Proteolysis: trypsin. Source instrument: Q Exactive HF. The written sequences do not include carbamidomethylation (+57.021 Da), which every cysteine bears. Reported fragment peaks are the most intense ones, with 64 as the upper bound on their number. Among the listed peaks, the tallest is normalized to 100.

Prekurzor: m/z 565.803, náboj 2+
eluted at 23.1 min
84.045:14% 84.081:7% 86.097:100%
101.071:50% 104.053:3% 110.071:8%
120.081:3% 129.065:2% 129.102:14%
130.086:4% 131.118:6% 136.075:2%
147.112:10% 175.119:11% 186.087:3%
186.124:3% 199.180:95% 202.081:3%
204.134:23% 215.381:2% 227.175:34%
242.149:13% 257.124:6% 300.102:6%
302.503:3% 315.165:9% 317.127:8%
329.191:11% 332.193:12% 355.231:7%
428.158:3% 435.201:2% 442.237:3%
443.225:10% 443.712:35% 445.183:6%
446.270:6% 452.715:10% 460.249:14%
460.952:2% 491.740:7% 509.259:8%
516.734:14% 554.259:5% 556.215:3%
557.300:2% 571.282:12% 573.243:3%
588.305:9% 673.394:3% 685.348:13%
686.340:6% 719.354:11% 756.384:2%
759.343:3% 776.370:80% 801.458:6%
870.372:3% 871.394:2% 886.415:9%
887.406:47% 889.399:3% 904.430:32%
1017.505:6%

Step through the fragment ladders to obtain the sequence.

The precursor at m/z 565.803, charge 2+, has a neutral mass of 1129.591 Da.

Stepping through the y ions from the C-terminus, beginning from water plus a proton (19.018):
y1 147.112: +128.094 = K
y2 204.134: +57.022 = G
y3 332.193: +128.059 = Q
y4 460.249: +128.056 = Q
y5 588.305: +128.056 = Q
y6 719.354: +131.049 = M
y7 776.370: +57.016 = G
y8 904.430: +128.060 = Q
y9 1017.505: +113.075 = L/I
Intact peptide (MH+) less the final y ion: 113.09 = L/I

b series read N-terminus first; origin at a proton (1.007):
b2 227.175: +226.168 = perhaps L/I + L/I
b3 355.231: +128.056 = Q

Sequence matched: ILQGMQQQGK (theoretical mass 1129.591 Da). Caveat: nothing in these steps tells L from I.

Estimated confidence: 99%
Peak identities: imm(Q-NH3) 84.045, imm(K-NH3) 84.081, imm(L/I) 86.097, imm(Q) 101.071, imm(M) 104.053, y1-H2O 129.102, y1-NH3 130.086, y1 147.112, internal-QG 186.087, y2-H2O 186.124, a2 199.180, y2 204.134, b2 227.175, internal-LQ 242.149, internal-QQ 257.124, y3-NH3 315.165, internal-QGM 317.127, y3 332.193, b3 355.231, y4-H2O 442.237, y4-NH3 443.225, internal-QGMQ 445.183, y8(2+) 452.715, y4 460.249, y9(2+) 509.259, prec-NH3(2+) 557.300, y5-NH3 571.282, y5 588.305, y6 719.354, y7-NH3 759.343, y7 776.370, y8-NH3 887.406, y8 904.430, y9 1017.505